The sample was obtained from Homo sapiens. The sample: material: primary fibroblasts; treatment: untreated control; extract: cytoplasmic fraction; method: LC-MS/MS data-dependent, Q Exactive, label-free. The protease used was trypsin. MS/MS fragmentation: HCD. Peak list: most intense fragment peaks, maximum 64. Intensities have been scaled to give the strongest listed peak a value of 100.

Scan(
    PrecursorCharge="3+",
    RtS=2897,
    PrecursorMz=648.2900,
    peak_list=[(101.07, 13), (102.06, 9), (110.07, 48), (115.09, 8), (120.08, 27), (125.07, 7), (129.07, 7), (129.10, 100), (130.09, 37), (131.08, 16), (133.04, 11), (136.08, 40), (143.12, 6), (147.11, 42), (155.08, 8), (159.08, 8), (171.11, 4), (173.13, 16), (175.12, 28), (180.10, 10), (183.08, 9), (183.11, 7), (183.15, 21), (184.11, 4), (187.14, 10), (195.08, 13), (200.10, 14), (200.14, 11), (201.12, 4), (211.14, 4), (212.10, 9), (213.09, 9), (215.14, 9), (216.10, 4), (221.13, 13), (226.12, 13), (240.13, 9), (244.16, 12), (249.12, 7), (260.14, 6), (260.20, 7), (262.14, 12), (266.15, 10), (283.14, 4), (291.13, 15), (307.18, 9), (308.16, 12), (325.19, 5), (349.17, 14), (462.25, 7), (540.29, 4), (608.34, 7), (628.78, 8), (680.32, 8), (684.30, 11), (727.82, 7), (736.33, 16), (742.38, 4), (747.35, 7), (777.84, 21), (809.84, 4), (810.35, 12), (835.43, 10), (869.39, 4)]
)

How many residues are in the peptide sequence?
The peptide is 16 residues long.

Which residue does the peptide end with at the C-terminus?
Lysine (K).

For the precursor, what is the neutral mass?
Computed: 1941.848 Da. Method: (m/z − 1.00728) × 3.

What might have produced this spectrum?
NPIM(ox)SQC(cam)FDRSELSDK (99%)

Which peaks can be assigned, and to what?
Imm-Q	101.07
Imm-E	102.06
Imm-F	120.08
y1-H2O	129.10
y1-NH3	130.09
Imm-C(cam)	133.04
y1	147.11
a2	184.11
b2-NH3	195.08
b2	212.10
y2	262.14
b3-H2O	307.18
b3-NH3	308.16
b3	325.19
y3	349.17
y4	462.25
y10++	628.78
y11-NH3++	684.30
y12-NH3++	727.82
y12++	736.33
y13-CH4SO++	777.84
y13++	809.84

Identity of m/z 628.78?
The m/z 628.78 peak is y10++, meaning the last 10 residues (CFDRSELSDK), charge 2+.

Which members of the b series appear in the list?
b2 and b3.